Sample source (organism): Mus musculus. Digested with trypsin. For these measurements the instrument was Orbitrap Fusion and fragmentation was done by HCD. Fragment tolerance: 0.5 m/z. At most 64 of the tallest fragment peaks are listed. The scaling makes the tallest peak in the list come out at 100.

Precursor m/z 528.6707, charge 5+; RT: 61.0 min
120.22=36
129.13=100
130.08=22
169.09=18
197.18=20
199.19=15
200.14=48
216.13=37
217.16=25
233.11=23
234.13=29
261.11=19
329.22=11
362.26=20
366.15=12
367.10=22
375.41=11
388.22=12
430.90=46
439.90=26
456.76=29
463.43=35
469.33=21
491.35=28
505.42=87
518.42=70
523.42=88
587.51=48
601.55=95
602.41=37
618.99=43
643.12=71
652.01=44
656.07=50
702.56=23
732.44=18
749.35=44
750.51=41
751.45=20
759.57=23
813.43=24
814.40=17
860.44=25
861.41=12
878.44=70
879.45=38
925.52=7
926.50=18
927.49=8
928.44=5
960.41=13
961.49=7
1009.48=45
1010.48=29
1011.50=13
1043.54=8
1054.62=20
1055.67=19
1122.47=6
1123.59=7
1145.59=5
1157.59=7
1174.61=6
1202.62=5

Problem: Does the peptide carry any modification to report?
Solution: Negative.

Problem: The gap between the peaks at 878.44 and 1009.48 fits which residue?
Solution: Gap 131.04: methionine (M), residue mass 131.04.

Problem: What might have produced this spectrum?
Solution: KLLEDRVAEFTTNLMEEEEKSK - confident

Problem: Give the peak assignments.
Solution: {"234.13": "y2+", "362.26": "y3+", "491.35": "y4+", "749.35": "y6+", "375.41": "y6++", "878.44": "y7+", "439.90": "y7++", "1009.48": "y8+", "505.42": "y8++", "1122.47": "y9+", "618.99": "y10++", "925.52": "b8+", "463.43": "b8++", "1054.62": "b9+", "601.55": "b10++", "652.01": "b11++", "702.56": "b12++", "759.57": "b13++", "129.13": "y1-H2O+", "732.44": "y6-NH3+", "860.44": "y7-H2O+", "643.12": "b11-H2O++", "120.22": "immonium F", "879.45": "y7+ isotope"}